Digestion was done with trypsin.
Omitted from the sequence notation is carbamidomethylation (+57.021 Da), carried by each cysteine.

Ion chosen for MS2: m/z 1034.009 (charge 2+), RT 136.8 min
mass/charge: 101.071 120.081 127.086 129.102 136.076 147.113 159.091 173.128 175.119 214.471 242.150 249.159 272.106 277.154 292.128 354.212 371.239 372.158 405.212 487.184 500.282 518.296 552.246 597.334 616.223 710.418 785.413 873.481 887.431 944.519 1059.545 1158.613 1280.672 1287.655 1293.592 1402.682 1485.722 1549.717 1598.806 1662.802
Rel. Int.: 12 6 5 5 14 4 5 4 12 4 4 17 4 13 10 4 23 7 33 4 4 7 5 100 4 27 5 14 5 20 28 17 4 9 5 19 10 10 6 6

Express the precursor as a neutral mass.
In daltons, 2066.003, from (m/z − 1.00728) × 2.

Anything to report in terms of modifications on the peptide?
Yes; oxidation on M5.

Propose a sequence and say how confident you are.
{"IYELM(+15.99)NAVDEYIPEPVR": "99%"}

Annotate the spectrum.
immonium Y 136.076, y1+ 175.119, a2+ 249.159, b2+ 277.154, y3-NH3+ 354.212, y3+ 371.239, y4+ 500.282, y5+ 597.334, y6+ 710.418, y7+ 873.481, y11+ 1287.655, b11-CH4SO+ 1293.592, b13-H2O+ 1549.717

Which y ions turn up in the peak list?
y1, y3, y4, y5, y6, y7 and y11.

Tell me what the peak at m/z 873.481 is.
m/z 873.481, ion y7+, the last 7 residues (YIPEPVR), charge 1+.

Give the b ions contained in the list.
b2.